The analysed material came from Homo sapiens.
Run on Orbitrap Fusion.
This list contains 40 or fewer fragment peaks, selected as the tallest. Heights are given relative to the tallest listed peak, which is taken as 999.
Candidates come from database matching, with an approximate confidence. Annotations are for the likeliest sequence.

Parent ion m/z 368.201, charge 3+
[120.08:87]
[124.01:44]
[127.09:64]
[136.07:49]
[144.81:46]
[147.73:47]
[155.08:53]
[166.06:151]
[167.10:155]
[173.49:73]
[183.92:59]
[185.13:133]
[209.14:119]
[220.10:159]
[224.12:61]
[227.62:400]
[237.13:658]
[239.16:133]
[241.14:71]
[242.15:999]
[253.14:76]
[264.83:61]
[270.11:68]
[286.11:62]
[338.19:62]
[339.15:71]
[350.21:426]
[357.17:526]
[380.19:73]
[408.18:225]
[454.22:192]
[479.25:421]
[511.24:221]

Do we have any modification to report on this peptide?
Yes. The peptide carries the following: a heavy SILAC label on R10.

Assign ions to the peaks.
185.13  y1
242.15  y2
357.17  y3
454.22  y4
227.62  y4^2+
511.24  y5
237.13  b2
350.21  b3
479.25  b4
209.14  a2
127.09  internal GP-CO
155.08  internal GP
270.11  internal GPD
380.19  internal HIE

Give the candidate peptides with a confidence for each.
VHIEIGPDGR[+10.0083]
Confidence in the match: almost certain, 99%

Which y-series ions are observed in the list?
y1, y2, y3, y4 and y5.

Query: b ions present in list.
b2, b3 and b4.